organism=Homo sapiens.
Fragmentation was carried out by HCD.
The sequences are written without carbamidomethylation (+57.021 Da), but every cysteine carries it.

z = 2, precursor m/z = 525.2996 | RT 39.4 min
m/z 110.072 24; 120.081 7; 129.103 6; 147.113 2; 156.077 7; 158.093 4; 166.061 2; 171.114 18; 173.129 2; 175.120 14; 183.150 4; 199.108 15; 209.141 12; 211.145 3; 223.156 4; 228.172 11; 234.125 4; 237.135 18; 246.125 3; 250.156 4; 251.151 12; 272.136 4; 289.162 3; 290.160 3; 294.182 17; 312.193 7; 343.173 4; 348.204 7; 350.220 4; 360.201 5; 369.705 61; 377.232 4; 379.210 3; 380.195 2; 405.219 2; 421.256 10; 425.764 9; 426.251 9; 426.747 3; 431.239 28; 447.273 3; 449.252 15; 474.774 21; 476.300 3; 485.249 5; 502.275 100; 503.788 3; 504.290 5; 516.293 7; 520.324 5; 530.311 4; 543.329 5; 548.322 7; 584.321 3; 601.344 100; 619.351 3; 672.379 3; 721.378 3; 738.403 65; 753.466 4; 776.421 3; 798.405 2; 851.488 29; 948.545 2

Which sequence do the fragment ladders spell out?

The precursor ion at m/z 525.2996 carries charge 2+, so its neutral mass is 1048.585 Da.

We read the y series from the C-terminus, starting from water plus a proton (19.018):
y1 175.120: +156.102 = R
y2 289.162: +114.042 = N
y3 360.201: +71.039 = A
y4 431.239: +71.038 = A
y5 502.275: +71.036 = A
y6 601.344: +99.069 = V
y7 738.403: +137.059 = H
y8 851.488: +113.085 = L/I
y9 948.545: +97.057 = P
From the final y ion to the whole peptide (MH+): 101.05 = T

b ions: N-terminus first, starting mass one proton (1.007):
b2 199.108: +198.101 = maybe P + T; order not shown
b3 312.193: +113.085 = L/I
b4 449.252: +137.059 = H
b5 548.322: +99.070 = V

The match is the peptide TPLHVAAANR. Its calculated mass is 1048.578 Da. The steps do not tell L from I, so the letters chosen there are not shown by the ladders.

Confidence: 0.99
Matched peaks:
- y1, 175.120
- y2, 289.162
- y3, 360.201
- y4, 431.239
- y5, 502.275
- y6, 601.344
- y7, 738.403
- y7 2+, 369.705
- y8, 851.488
- y8 2+, 426.251
- y9, 948.545
- y9 2+, 474.774
- b2, 199.108
- b3, 312.193
- b4, 449.252
- b5, 548.322
- y1-NH3, 158.093
- y2-NH3, 272.136
- y3-NH3, 343.173
- y5-NH3, 485.249
- y6-NH3, 584.321
- y7-NH3, 721.378
- b3-H2O, 294.182
- b5-H2O, 530.311
- b7-H2O, 672.379
- a2, 171.114
- a4, 421.256
- a5, 520.324
- precursor-H2O 2+, 516.293
- internal-PL-CO, 183.150
- internal-HV-CO, 209.141
- internal-PL, 211.145
- internal-LH-CO, 223.156
- internal-HV, 237.135
- internal-LH, 251.151
- internal-PLH, 348.204
- internal-LHV, 350.220
- internal-HVAA, 379.210
- internal-PLHV, 447.273
- H immonium, 110.072